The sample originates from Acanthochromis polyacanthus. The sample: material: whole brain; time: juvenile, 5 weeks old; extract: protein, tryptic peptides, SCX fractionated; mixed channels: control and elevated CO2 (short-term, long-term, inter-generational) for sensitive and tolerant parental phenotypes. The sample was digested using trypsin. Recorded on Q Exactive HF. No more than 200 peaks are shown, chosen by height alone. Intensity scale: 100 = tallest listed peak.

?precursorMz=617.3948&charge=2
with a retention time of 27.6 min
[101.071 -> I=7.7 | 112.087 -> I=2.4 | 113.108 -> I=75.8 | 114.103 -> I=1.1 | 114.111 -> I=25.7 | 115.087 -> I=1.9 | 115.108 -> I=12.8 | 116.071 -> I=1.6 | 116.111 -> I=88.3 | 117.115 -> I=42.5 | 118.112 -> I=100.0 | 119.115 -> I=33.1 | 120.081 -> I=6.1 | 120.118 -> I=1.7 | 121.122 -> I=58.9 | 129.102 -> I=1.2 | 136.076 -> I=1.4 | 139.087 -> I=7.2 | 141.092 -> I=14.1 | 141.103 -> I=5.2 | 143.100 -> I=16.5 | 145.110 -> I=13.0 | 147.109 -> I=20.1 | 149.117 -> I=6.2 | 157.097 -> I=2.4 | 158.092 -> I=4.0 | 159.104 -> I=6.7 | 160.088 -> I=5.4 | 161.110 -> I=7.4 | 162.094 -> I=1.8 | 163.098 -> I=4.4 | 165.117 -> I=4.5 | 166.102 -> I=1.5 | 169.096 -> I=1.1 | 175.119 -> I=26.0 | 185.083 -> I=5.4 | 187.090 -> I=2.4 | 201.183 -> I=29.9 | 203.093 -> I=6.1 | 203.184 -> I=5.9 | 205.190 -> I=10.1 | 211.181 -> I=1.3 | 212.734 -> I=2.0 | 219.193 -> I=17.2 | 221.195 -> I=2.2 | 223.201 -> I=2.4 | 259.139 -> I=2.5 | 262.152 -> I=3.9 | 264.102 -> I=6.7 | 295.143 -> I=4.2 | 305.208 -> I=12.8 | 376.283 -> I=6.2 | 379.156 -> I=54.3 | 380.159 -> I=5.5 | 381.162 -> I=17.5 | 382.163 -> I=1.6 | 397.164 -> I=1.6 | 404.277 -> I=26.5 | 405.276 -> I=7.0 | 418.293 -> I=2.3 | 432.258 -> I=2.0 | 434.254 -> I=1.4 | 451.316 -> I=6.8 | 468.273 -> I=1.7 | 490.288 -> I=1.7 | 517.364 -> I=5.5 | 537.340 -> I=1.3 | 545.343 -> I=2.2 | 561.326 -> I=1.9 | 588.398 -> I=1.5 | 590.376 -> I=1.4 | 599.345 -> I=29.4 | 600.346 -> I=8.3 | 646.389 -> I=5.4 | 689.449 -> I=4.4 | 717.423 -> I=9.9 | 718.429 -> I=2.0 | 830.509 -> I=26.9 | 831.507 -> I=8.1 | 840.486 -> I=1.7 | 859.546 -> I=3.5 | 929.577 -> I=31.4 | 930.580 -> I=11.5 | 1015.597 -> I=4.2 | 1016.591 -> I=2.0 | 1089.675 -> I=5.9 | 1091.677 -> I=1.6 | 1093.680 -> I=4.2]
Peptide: (itraq8)-VLATIGVTR
Confidence: very strong, 99%
Chemical formula: C48[13C]7H100N15[15N]O15
Precursor mass error: -0.7 ppm
Bond coverage: 7 of 8
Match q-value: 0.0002
Residues the ladder does not order: V7-T8
Peak labels: 112.087 is Imm-R-17 | 113.108 is reporter | 114.103 is reporter | 114.111 is reporter | 115.108 is reporter | 116.111 is reporter | 117.115 is reporter | 118.112 is reporter | 119.115 is reporter | 120.118 is reporter | 121.122 is reporter | 158.092 is y1-17 | 175.119 is y1 | 259.139 is y2-17 | 376.283 is a1 | 404.277 is b1 | 432.258 is y4 | 517.364 is b2 | 545.343 is y5 | 588.398 is b3 | 646.389 is y6 | 689.449 is b4 | 717.423 is y7 | 718.429 is y7 M+1 | 830.509 is y8 | 831.507 is y8 M+1 | 859.546 is b6